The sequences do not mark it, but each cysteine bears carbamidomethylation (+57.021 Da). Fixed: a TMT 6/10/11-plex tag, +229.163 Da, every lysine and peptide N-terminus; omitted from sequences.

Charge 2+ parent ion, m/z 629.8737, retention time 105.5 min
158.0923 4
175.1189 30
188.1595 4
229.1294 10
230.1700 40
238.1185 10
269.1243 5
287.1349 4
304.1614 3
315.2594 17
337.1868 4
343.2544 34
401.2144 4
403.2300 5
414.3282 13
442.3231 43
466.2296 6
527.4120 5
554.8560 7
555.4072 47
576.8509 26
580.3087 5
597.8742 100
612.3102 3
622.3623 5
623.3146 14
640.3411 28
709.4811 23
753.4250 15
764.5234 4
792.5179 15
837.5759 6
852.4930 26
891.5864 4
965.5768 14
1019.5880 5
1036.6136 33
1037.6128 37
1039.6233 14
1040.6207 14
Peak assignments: 175.1189 is y1, 304.1614 is y2, 403.2300 is y3, 343.2544 is b1, 442.3231 is b2, 555.4072 is b3, 709.4811 is b5, 158.0923 is y1-NH3, 287.1349 is y2-NH3, 640.3411 is y6-CH4SO, 753.4250 is y7-CH4SO, 852.4930 is y8-CH4SO, 792.5179 is b6-CH4SO, 891.5864 is b7-CH4SO, 315.2594 is a1, 414.3282 is a2, 527.4120 is a3, 597.8742 is precursor-CH4SO²⁺, 230.1700 is whole tag
Rank 1: LVLPGM[Oxidation]VER
Conf.: moderate
Competing matches: IVLPGM[Oxidation]VER [very low]
Precursor neutral mass: 1257.733 Da

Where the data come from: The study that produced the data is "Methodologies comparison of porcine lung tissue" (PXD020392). The sample material stems from Sus scrofa domesticus. Experimental condition: material: lung tissue; tmt mix: control and hydrogen sulfide inhalation lung samples; fraction: fraction 4. Protein cleavage by trypsin. Acquired on Orbitrap Fusion Lumos with HCD.